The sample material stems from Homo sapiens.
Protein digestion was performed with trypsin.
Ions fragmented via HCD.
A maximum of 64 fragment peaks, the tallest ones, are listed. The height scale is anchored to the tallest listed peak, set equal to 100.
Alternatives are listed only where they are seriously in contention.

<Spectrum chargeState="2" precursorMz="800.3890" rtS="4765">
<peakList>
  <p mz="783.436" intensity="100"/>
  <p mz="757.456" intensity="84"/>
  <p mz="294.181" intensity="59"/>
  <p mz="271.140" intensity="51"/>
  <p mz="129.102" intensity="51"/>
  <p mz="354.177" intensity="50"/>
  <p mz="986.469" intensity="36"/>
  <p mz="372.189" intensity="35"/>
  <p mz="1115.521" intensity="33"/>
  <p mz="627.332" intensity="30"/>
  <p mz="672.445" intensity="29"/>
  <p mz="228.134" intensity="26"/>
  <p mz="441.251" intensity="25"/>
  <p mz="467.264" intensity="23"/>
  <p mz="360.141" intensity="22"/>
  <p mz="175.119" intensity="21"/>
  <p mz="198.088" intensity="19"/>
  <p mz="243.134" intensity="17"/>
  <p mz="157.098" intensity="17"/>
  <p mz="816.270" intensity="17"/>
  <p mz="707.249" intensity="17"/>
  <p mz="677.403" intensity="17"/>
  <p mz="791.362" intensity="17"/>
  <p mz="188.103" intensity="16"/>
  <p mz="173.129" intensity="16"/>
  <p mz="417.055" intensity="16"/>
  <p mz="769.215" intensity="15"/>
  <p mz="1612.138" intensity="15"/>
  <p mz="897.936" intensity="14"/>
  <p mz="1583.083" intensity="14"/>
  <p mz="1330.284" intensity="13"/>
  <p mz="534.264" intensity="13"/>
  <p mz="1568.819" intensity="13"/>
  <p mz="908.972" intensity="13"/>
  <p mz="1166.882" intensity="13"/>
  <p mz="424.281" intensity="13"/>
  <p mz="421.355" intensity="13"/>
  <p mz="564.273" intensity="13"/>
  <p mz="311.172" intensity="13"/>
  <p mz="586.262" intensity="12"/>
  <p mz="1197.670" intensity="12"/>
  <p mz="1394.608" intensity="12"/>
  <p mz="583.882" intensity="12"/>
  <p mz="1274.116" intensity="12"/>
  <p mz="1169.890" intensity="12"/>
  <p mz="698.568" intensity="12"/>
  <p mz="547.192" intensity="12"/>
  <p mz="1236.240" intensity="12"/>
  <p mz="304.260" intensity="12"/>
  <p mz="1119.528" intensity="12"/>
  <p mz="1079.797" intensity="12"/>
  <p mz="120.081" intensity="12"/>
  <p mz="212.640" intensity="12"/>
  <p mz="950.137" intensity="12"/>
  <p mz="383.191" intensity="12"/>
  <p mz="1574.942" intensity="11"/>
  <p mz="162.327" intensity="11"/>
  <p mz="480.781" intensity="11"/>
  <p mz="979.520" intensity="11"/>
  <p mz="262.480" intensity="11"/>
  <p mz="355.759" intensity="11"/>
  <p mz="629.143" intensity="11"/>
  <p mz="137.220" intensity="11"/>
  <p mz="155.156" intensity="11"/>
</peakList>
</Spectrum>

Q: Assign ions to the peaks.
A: 294.181 = y2; 441.251 = y3; 627.332 = y4; 986.469 = y7; 1115.521 = y8; 157.098 = b1; 271.140 = b2; 372.189 = b3; 354.177 = b3-18; 467.264 = b4-18; 129.102 = a1; 360.141 = internal ETE; 120.081 = imm. F

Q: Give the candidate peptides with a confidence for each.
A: (+43.01)-LNTLETEEWFFK [0.99]